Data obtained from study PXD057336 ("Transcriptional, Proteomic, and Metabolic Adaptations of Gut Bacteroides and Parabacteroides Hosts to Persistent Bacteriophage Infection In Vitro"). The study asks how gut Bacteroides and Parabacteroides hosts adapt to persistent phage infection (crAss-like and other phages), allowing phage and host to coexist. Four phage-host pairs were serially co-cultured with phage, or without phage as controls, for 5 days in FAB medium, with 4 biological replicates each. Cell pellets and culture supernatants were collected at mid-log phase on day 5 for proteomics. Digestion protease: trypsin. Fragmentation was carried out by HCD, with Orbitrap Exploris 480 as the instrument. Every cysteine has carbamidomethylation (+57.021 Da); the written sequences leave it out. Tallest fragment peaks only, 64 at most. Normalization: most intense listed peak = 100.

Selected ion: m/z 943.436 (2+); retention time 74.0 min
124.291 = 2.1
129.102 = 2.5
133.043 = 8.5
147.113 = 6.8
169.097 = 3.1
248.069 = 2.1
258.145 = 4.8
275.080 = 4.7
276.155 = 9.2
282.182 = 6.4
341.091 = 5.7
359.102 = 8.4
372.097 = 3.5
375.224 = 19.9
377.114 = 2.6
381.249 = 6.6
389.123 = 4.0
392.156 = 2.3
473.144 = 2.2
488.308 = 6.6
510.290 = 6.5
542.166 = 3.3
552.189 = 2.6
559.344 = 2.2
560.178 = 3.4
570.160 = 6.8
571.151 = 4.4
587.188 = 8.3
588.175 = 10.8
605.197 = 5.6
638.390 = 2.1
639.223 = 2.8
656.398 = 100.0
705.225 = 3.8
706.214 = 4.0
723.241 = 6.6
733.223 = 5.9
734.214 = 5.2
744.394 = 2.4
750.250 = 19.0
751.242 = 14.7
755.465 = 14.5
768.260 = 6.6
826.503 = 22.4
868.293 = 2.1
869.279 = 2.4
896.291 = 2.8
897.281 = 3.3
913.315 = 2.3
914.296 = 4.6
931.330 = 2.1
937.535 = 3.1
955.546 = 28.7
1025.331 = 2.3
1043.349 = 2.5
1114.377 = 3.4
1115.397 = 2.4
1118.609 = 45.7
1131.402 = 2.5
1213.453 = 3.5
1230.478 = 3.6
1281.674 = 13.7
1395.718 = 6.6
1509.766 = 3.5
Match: ESCNNYYEAVPAIVEK, probability 0.99
Modified residues: only the fixed ones
Molecular formula: C82H124N20O29S
Matched intensity: 85%
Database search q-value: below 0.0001
Protein's organism: Bacteroides intestinalis
Peak assignments:
- 129.10: y1-H2O
- 133.04: imm(C(cam))
- 147.11: y1
- 169.10: internal-PA
- 248.07: internal-SC
- 258.15: y2-H2O
- 275.08: internal-CN
- 276.16: y2
- 282.18: internal-PAI
- 359.10: b3-H2O
- 375.22: y3
- 377.11: b3
- 381.25: internal-VPAI
- 389.12: internal-CNN
- 392.16: internal-NNY
- 473.14: b4-H2O
- 488.31: y4
- 510.29: internal-PAIVE
- 552.19: internal-CNNY
- 559.34: y5
- 587.19: b5-H2O
- 588.18: b5-NH3
- 605.20: b5
- 638.39: y6-H2O
- 656.40: y6
- 750.25: b6-H2O
- 751.24: b6-NH3
- 755.47: y7
- 768.26: b6
- 826.50: y8
- 913.32: b7-H2O
- 914.30: b7-NH3
- 931.33: b7
- 937.54: y9-H2O
- 955.55: y9
- 1043.35: b8-NH3
- 1114.38: b9-NH3
- 1118.61: y10
- 1131.40: b9
- 1213.45: b10-NH3
- 1230.48: b10
- 1281.67: y11
- 1395.72: y12
- 1509.77: y13